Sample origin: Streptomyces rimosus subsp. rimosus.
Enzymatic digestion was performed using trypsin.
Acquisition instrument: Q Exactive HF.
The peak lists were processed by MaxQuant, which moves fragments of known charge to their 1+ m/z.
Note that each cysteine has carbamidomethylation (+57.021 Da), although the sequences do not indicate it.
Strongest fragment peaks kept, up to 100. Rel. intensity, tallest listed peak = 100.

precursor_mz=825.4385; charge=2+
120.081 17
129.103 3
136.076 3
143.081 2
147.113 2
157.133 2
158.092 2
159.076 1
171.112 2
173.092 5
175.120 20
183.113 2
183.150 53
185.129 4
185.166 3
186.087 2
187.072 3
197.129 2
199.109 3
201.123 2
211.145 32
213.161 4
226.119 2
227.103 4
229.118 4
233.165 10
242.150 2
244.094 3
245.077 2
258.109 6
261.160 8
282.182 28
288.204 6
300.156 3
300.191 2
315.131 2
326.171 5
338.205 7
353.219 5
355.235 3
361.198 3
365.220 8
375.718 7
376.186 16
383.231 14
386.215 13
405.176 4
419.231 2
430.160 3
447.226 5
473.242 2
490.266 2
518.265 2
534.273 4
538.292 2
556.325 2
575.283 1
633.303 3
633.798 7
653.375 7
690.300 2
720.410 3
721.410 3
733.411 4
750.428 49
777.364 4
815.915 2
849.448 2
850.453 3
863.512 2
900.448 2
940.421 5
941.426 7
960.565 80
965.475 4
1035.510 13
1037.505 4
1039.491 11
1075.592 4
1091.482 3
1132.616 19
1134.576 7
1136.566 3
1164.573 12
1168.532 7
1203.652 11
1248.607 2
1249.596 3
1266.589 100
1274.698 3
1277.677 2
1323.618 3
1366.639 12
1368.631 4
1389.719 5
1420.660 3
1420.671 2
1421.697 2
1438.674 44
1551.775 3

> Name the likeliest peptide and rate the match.
FLDAAGDPLPPGGGPLR - almost certain, 99%

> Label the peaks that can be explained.
120.081	imm F
158.092	y1-NH3
175.120	y1
233.165	a2
244.094	internal AGD
258.109	internal DAA
261.160	b2
288.204	y2
300.156	internal LDA
315.131	internal DAAG
326.171	internal DPL
365.220	internal LPPG
375.718	y8 2+
376.186	b3
419.231	a4
447.226	b4
490.266	a5
518.265	b5
556.325	y6
575.283	b6
653.375	y7
750.428	y8
863.512	y9
900.448	b9
960.565	y10
1075.592	y11
1132.616	y12
1203.652	y13
1274.698	y14
1389.719	y15